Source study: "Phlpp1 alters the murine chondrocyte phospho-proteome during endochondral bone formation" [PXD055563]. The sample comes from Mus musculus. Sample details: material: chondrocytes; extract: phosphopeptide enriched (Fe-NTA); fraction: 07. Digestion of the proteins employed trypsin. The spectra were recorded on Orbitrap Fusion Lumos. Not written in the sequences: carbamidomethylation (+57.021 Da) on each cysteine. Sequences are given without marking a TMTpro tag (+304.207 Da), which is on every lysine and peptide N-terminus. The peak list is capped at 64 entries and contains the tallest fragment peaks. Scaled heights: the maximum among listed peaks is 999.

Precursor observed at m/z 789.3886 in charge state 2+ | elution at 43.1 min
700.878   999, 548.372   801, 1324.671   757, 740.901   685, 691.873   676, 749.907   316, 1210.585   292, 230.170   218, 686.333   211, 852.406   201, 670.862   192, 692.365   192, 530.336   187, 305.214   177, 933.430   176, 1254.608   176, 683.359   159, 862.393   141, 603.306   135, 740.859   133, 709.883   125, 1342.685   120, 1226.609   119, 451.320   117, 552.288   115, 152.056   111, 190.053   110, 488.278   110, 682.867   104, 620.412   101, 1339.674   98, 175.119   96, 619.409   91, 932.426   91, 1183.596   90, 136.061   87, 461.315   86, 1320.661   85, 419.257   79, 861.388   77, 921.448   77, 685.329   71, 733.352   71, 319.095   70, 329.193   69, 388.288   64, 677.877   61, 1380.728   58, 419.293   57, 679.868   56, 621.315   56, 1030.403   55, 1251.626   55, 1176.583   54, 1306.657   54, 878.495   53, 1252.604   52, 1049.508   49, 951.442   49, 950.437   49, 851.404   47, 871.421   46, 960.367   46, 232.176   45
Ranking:
1. NS[Phospho]DEEAPK - 0.99
Theoretical neutral mass: 1576.7631 Da | Precursor error: -0.3 ppm | Backbone bonds with an ion: 4 of 7 | Precursor neutral mass: 1576.763 Da
Identified fragments:
700.878   999 (unknown), 548.372   801 (y2), 1324.671   757 (unknown), 740.901   685 (unknown), 691.873   676 (unknown), 749.907   316 (unknown), 1210.585   292 (unknown), 230.170   218 (unknown), 686.333   211 (unknown), 852.406   201 (unknown), 670.862   192 (unknown), 692.365   192 (unknown), 530.336   187 (unknown), 305.214   177 (intact tag), 933.430   176 (unknown), 1254.608   176 (unknown), 683.359   159 (unknown), 862.393   141 (unknown), 603.306   135 (b3-H3PO4), 740.859   133 (unknown), 709.883   125 (unknown), 1342.685   120 (unknown), 1226.609   119 (unknown), 451.320   117 (y1), 552.288   115 (unknown), 152.056   111 (unknown), 190.053   110 (unknown), 488.278   110 (b2-H3PO4), 682.867   104 (unknown), 620.412   101 (unknown), 1339.674   98 (unknown), 175.119   96 (unknown), 619.409   91 (y3), 932.426   91 (b6-H3PO4), 1183.596   90 (unknown), 136.061   87 (unknown), 461.315   86 (unknown), 1320.661   85 (unknown), 419.257   79 (b1), 861.388   77 (b5-H3PO4), 921.448   77 (unknown), 685.329   71 (unknown), 733.352   71 (unknown), 319.095   70 (unknown), 329.193   69 (unknown), 388.288   64 (unknown), 677.877   61 (unknown), 1380.728   58 (unknown), 419.293   57 (unknown), 679.868   56 (unknown), 621.315   56 (unknown), 1030.403   55 (b6), 1251.626   55 (unknown), 1176.583   54 (unknown), 1306.657   54 (unknown), 878.495   53 (unknown), 1252.604   52 (unknown), 1049.508   49 (unknown), 951.442   49 (unknown), 950.437   49 (unknown), 851.404   47 (unknown), 871.421   46 (unknown), 960.367   46 (unknown), 232.176   45 (unknown)